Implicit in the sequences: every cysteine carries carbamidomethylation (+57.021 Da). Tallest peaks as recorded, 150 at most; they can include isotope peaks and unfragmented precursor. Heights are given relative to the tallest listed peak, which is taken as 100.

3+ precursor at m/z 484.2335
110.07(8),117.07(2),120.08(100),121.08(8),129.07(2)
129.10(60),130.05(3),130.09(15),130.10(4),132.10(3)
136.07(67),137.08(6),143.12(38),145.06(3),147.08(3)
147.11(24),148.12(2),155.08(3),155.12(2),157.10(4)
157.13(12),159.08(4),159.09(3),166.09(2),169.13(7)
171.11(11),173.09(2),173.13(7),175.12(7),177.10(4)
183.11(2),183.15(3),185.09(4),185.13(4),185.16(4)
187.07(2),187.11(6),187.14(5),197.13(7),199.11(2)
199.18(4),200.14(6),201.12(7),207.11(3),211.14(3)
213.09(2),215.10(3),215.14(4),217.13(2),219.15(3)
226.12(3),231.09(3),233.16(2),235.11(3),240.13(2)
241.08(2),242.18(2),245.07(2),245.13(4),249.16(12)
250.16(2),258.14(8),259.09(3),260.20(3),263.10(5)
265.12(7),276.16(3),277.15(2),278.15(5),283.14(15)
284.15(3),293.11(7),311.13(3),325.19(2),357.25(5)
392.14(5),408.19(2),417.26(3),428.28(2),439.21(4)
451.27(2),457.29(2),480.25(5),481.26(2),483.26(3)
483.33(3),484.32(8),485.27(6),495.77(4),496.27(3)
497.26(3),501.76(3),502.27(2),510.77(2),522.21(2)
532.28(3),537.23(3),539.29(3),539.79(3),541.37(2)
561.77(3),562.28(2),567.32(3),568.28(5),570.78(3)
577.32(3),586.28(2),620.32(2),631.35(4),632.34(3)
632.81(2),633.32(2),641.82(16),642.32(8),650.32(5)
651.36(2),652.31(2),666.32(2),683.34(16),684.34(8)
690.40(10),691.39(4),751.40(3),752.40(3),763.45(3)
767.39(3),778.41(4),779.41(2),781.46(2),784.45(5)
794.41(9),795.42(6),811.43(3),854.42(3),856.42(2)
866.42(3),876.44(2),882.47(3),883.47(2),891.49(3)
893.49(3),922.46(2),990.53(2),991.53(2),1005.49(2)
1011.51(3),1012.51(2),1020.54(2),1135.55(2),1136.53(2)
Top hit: FYEEAKPFYEK (0.99)
Elemental formula: C71H95N13O20 | Precursor error: -2.0 ppm | Intensity explained: 49% | Cleavages seen: 10 of 10 | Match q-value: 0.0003
Fragment assignments:
| m/z | ion |
|---|---|
| 120.08 | Imm-F |
| 121.08 | Imm-F 13C |
| 129.10 | y1-H2O |
| 130.09 | y1-NH3 |
| 130.10 | y1-H2O 13C |
| 136.07 | Imm-Y |
| 137.08 | Imm-Y 13C |
| 147.11 | y1 |
| 148.12 | y1 13C |
| 200.14 | internal AK |
| 217.13 | internal PF-CO |
| 231.09 | internal EE-CO |
| 241.08 | internal EE-H2O |
| 245.13 | internal PF |
| 258.14 | y2-H2O |
| 259.09 | internal EE |
| 265.12 | internal YE-CO |
| 276.16 | y2 |
| 283.14 | a2 |
| 293.11 | internal YE |
| 311.13 | b2 |
| 408.19 | internal PFY |
| 439.21 | y3 |
| 497.26 | y8-H2O(2+) |
| 561.77 | y9-H2O(2+) |
| 562.28 | y9-H2O(2+) 13C |
| 568.28 | y4-H2O |
| 570.78 | y9(2+) |
| 586.28 | y4 |
| 652.31 | y10(2+) |
| 666.32 | y5-NH3 |
| 683.34 | y5 |
| 684.34 | y5 13C |
| 794.41 | y6-NH3 |
| 795.42 | y6-NH3 13C |
| 811.43 | y6 |
| 882.47 | y7 |
| 883.47 | y7 13C |
| 1011.51 | y8 |
| 1012.51 | y8 13C |

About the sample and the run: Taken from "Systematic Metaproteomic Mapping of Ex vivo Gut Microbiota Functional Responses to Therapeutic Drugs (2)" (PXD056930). Experimental condition: organism: human gut metagenome; material: feces (ex vivo cultured gut microbiota). The protease here was trypsin. Tandem mass spectra were obtained on Orbitrap Exploris 480 by means of HCD fragmentation.